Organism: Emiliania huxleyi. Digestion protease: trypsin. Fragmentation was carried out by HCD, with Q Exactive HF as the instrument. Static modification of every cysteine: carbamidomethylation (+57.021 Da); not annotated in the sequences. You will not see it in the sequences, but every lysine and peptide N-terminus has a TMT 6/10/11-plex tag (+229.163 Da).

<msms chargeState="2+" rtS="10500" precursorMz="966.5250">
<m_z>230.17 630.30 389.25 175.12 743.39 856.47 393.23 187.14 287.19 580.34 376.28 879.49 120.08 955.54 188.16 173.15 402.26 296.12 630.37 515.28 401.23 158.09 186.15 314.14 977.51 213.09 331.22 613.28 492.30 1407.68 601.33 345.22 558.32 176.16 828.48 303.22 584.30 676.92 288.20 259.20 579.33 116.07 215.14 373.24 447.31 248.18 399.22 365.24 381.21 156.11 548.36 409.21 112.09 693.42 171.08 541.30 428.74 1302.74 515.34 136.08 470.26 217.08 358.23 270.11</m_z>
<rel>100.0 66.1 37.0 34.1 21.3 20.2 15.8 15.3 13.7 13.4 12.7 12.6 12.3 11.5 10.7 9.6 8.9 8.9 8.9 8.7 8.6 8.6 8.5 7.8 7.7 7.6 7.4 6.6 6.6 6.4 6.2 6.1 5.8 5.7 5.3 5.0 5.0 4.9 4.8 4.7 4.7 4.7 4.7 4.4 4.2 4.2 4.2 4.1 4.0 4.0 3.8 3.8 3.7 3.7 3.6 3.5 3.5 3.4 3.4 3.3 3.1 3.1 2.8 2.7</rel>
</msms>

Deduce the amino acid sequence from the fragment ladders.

Precursor: m/z 966.5250; charge: 2+; neutral mass: 1931.035 Da.

With water plus a proton (19.018) as the starting point, the y ladder from the C-terminus reads:
y1 175.12: +156.10 = R
y2 288.20: +113.08 = L/I
y3 389.25: +101.05 = T
y5 601.33: +212.08 = possibly D + P (order not shown)
y ion 977.51: +376.18 = a gap, not read here
y ion 1302.74: +325.23 = a gap, not read here
What remains between the final y ion and the whole peptide (MH+)? 629.30 = a gap, not read here

b series | from N-terminus | start H+ (1.007):
b1 287.19: +286.18 = G with the terminal +229.16
b2 401.23: +114.04 = N
b3 515.28: +114.05 = N
b4 630.30: +115.02 = D
b5 743.39: +113.09 = L/I
b6 856.47: +113.08 = L/I
b7 955.54: +99.07 = V

These steps get as far as GNNDLLV<gap 376.18><gap 212.08>TLR, leaving the gaps open. Mass does not tell L from I, so L stands for either.

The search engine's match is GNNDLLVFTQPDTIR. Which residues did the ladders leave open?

FTQ accounts for the 376.18 gap (calc. 376.175).
PD accounts for the 212.08 gap (calc. 212.080).
Peptide mass: 1931.032 Da (calculated).

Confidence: confident
Fragment annotation: 230.17 -> whole tag | 630.30 -> b4 | 389.25 -> y3 | 175.12 -> y1 | 743.39 -> b5 | 856.47 -> b6 | 187.14 -> int TI-CO | 287.19 -> b1 | 120.08 -> immonium F | 955.54 -> b7 | 296.12 -> int PDT-H2O | 515.28 -> b3 | 401.23 -> b2 | 158.09 -> y1-NH3 | 314.14 -> int PDT | 977.51 -> y8 | 213.09 -> int PD | 613.28 -> b4-NH3 | 601.33 -> y5 | 828.48 -> a6 | 584.30 -> y5-NH3 | 288.20 -> y2 | 259.20 -> a1 | 215.14 -> int TI | 373.24 -> a2 | 112.09 -> immonium R-NH3 | 1302.74 -> y11 | 217.08 -> int DT